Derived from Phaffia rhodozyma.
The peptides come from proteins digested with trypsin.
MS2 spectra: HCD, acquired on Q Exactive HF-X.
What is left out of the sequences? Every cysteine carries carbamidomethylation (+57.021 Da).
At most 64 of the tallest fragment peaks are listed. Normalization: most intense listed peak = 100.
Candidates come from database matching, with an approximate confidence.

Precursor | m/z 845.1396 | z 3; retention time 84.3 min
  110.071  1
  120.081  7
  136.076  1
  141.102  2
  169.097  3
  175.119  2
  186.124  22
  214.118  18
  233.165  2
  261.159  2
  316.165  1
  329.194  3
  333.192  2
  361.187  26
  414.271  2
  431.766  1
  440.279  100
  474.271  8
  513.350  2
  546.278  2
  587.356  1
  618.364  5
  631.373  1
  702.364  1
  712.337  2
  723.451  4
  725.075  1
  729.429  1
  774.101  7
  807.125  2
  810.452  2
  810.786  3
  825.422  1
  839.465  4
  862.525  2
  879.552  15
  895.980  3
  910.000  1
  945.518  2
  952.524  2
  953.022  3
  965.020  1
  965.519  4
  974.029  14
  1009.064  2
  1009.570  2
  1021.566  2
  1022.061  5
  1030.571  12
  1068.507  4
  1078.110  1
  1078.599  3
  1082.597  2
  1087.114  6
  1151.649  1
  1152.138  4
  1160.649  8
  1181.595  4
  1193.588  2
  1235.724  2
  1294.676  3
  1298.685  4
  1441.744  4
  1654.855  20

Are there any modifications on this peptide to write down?
No.

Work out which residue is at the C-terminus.
Arginine, i.e. R.

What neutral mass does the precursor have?
It is 2532.397 Da, since (m/z − 1.00728) × 3 gives that value.

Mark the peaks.
120.08 is immonium F, 141.10 is internal PA-CO, 169.10 is internal PA, 175.12 is y(1), 186.12 is a(2), 214.12 is b(2), 233.17 is internal FI-CO, 261.16 is internal FI, 329.19 is y(3), 333.19 is a(3), 361.19 is b(3), 431.77 is y(8)-NH3++, 440.28 is y(8)++, 474.27 is b(4), 587.36 is b(5), 618.36 is y(11)++, 725.08 is y(20)+++, 774.10 is y(21)+++, 807.13 is y(22)+++, 839.47 is parent-NH3+++, 862.53 is y(8)-NH3, 879.55 is y(8), 910.00 is y(16)++, 945.52 is y(17)++, 965.02 is y(18)-H2O++, 965.52 is y(18)-NH3++, 974.03 is y(18)++, 1021.57 is y(19)-H2O++, 1022.06 is y(19)-NH3++, 1030.57 is y(19)++, 1078.11 is y(20)-H2O++, 1078.60 is y(20)-NH3++, 1087.11 is y(20)++, 1152.14 is y(21)-NH3++, 1160.65 is y(21)++, 1235.72 is y(11), 1298.69 is b(12), 1654.86 is b(15)

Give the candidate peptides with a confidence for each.
NVFIIGATNRPDQLDPALLRPGR
Confidence in the match: 99%